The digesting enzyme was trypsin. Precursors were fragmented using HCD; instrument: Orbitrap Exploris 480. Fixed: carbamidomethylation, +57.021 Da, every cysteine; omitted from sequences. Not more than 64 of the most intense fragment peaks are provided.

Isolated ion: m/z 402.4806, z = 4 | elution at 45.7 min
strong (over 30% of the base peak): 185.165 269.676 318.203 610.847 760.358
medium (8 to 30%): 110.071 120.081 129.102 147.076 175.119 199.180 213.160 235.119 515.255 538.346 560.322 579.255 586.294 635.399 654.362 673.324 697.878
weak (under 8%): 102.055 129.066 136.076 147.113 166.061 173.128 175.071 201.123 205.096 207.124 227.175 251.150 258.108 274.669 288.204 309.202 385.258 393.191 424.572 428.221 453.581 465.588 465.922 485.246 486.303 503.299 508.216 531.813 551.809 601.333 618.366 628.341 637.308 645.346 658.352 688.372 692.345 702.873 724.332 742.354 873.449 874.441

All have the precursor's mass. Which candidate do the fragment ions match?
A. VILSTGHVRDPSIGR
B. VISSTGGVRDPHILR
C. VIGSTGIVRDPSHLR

Option B.

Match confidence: high
Ions assigned: y5++ (318.203), a2 (185.165), y4++ (269.676), y11++ (610.847), internal IL-CO (199.180), y13++ (697.878), y10++ (560.322), y12++ (654.362), y5 (635.399), y4 (538.346), b2 (213.160), y1 (175.119), internal PH (235.119), internal SS-CO (147.076), H immonium (110.071), internal SS (175.071), y2 (288.204), internal IL (227.175), internal PH-CO (207.124), internal IS-CO (173.128), y9++ (531.813), internal IS (201.123), y13+++ 13C (465.922), y13+++ (465.588), y5-NH3 (618.366), y10-NH3++ (551.809), y8++ (503.299), internal HI (251.150)